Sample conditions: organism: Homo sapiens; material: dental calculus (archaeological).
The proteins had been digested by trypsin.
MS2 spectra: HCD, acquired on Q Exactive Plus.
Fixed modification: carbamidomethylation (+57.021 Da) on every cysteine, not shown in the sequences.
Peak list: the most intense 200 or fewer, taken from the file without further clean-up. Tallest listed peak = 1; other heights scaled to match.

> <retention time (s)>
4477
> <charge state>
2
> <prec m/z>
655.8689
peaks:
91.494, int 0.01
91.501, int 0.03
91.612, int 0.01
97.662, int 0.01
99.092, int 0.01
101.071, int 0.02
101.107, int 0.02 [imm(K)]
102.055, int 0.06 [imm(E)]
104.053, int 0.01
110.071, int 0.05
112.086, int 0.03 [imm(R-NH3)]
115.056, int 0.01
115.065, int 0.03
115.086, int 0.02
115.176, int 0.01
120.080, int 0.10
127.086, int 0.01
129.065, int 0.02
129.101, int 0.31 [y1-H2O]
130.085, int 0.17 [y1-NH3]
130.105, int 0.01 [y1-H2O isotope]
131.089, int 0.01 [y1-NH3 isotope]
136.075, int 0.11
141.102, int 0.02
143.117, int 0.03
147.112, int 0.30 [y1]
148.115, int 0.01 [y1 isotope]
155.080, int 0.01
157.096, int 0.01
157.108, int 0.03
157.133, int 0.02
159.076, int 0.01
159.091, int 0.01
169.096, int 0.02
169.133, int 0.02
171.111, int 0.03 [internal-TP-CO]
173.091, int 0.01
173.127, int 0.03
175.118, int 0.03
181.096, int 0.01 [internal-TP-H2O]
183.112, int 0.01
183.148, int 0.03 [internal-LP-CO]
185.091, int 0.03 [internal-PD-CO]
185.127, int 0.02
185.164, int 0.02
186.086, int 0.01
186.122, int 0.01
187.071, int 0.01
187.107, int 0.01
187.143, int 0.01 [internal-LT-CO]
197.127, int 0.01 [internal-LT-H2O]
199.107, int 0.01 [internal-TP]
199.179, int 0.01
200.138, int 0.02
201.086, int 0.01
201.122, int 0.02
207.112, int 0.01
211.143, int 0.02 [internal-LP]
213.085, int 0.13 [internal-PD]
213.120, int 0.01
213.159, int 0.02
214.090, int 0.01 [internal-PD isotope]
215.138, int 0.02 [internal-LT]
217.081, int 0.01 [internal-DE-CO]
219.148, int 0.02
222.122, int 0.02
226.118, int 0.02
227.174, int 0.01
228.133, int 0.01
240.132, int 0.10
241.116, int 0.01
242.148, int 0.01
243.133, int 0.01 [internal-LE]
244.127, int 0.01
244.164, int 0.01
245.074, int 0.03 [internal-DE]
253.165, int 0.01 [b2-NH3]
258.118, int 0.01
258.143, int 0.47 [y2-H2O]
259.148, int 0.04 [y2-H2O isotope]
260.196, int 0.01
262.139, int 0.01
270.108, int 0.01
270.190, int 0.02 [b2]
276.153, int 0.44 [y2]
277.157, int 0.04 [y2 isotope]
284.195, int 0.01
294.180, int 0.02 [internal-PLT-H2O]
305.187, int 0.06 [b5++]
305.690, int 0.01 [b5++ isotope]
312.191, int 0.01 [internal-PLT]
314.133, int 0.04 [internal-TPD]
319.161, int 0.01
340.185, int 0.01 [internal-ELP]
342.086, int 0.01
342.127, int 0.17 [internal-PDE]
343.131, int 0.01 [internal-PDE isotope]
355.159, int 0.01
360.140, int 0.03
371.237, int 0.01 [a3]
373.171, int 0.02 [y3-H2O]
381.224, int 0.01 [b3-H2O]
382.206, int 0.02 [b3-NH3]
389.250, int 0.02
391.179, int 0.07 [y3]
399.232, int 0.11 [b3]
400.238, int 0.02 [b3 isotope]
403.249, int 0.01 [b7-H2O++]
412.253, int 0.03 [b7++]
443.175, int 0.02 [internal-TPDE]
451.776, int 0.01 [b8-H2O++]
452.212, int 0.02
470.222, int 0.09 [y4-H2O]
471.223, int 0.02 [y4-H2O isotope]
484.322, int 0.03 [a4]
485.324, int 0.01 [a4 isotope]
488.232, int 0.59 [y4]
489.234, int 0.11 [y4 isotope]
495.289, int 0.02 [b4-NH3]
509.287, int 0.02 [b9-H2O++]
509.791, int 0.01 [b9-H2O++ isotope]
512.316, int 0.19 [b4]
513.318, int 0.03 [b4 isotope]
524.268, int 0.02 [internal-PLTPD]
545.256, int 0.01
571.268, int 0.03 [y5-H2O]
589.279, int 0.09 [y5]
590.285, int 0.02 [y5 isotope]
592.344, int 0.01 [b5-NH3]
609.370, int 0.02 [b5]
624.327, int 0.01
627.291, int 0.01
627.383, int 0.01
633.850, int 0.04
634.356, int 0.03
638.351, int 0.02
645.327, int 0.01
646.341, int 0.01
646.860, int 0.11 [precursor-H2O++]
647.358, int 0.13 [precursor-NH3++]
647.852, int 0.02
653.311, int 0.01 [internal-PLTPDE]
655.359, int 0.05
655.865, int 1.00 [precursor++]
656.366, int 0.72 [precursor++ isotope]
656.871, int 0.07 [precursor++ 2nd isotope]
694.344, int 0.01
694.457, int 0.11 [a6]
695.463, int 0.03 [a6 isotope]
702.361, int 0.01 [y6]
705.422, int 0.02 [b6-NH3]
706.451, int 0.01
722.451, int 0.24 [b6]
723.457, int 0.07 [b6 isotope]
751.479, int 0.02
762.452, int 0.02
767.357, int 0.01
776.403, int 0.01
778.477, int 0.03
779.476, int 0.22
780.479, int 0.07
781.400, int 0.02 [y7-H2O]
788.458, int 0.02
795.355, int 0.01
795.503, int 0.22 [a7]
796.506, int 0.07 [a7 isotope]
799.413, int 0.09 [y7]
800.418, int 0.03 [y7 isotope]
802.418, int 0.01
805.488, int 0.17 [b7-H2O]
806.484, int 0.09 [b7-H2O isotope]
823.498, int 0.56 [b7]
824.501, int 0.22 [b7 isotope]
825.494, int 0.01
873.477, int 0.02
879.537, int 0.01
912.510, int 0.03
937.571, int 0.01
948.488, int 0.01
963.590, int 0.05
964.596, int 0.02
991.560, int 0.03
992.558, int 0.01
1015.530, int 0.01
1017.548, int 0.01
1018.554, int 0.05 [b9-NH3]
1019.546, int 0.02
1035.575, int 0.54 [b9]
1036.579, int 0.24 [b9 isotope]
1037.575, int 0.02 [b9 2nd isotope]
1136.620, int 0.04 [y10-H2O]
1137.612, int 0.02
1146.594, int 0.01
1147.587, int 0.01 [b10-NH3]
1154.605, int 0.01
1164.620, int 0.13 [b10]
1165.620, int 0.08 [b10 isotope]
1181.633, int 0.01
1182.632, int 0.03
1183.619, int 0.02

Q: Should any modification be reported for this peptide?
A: No modifications to list.

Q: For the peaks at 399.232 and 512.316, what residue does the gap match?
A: The match is leucine or isoleucine (L/I): gap 113.084, residue mass 113.084.

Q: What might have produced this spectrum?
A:
  RLELPLTPDEK, 99%

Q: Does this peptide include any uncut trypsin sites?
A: Yes: after R1 (1 in all).

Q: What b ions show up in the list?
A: b2, b3, b4, b5, b6, b7, b9 and b10.

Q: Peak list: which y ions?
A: y1, y2, y3, y4, y5, y6 and y7.

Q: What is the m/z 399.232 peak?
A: m/z 399.232 represents b3, namely the first 3 residues (RLE), charge 1+.